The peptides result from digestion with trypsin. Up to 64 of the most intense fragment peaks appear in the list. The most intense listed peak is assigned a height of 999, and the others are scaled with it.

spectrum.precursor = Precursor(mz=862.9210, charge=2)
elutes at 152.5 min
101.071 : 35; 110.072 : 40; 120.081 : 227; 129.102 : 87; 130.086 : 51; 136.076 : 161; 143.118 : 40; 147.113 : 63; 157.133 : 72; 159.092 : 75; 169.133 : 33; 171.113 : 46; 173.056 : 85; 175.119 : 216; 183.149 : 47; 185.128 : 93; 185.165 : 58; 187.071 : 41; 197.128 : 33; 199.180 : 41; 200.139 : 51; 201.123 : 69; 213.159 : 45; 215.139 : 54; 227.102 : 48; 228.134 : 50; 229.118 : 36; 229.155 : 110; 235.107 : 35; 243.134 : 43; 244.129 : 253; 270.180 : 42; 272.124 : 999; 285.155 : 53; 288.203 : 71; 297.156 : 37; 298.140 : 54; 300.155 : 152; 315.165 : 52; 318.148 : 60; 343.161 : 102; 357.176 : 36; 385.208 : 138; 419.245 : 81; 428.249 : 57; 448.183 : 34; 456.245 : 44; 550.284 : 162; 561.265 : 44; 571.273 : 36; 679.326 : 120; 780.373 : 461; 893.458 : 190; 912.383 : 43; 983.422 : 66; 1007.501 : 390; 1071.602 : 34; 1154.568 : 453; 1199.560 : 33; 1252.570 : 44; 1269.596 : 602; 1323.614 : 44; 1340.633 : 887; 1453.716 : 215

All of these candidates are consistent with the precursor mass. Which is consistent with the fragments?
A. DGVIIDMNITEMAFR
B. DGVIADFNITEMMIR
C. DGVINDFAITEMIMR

Answer: B

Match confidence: 99%
Peak assignments:
175.12: y1
288.20: y2
419.25: y3
550.28: y4
679.33: y5
780.37: y6
893.46: y7
1007.50: y8
1154.57: y9
1269.60: y10
1340.63: y11
1453.72: y12
173.06: b2
272.12: b3
385.21: b4
456.25: b5
571.27: b6
1252.57: y10-NH3
1323.61: y11-NH3
244.13: a3
428.25: a5
157.13: internal IA-CO
185.13: internal IA
185.17: internal VI-CO
187.07: internal AD
197.13: internal IT-H2O
200.14: internal NI-CO
213.16: internal VI
215.14: internal IT
228.13: internal NI
270.18: internal GVI
300.16: internal IAD
448.18: internal ADFN
120.08: Imm-F